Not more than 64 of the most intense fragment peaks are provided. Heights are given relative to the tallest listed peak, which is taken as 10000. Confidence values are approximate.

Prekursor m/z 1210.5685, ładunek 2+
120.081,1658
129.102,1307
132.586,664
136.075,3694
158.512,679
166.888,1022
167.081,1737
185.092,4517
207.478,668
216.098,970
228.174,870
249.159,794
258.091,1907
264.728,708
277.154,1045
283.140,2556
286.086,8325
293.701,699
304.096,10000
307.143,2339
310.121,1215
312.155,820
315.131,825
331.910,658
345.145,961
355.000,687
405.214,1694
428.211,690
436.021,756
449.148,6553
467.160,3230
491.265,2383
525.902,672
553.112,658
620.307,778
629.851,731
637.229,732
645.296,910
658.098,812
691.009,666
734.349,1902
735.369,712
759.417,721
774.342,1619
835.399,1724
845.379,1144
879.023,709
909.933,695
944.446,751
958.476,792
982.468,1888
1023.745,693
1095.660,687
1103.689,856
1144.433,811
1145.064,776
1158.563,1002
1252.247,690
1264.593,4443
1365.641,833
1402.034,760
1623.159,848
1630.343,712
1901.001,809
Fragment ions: y2 +C[+57.0215]K = 307.143, y4 +AL = 491.265, y5 +E = 620.307, y6 +N = 734.349, y7 +T = 835.399, y8 +F = 982.468, y11 +PGQ = 1264.593, y12 +T = 1365.641, b2 +[+43.0058]-EM = 304.096, b3 +Y = 467.160, y1-H2O = 129.102, b2-H2O = 286.086, b3-H2O = 449.148, int(QS) = 216.098, int(YL-CO) = 249.159, int(YL) = 277.154, int(PGQ) = 283.140, int(NEA) = 315.131, int(YLQ) = 405.214, int(NEAL) = 428.211, int(PGQFTN) = 645.296, immonium F = 120.081, immonium Y = 136.075
Peptide call: [+43.0058]-EMYLQSLFTPGQFTNEALC[+57.0215]K
Assignment confidence: 99%
Mods: carbamylation on the N-terminus and carbamidomethylation on C19; Molecular formula: C107H162N26O34S2; Matched intensity: 61%; Bonds covered: 10 of 19; Source protein: Nuclear pore complex protein Nup160 (NUP160, Q12769); Organism: Homo sapiens; Precursor neutral mass: 2419.122 Da; Order not fixed by the main ion series: E1-M2, L4-F8, P10-Q12, A17-L18, C19-K20

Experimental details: Sample origin: Homo sapiens. Sample conditions: clinical group: histologically normal; time: adult; material: CD4+ T cells; extract: SDS-PAGE gel protein fractionation; method: gel fractionation, LTQ Orbitrap Velos; fraction: 37. Protein cleavage by trypsin. Tandem mass spectra were obtained by HCD.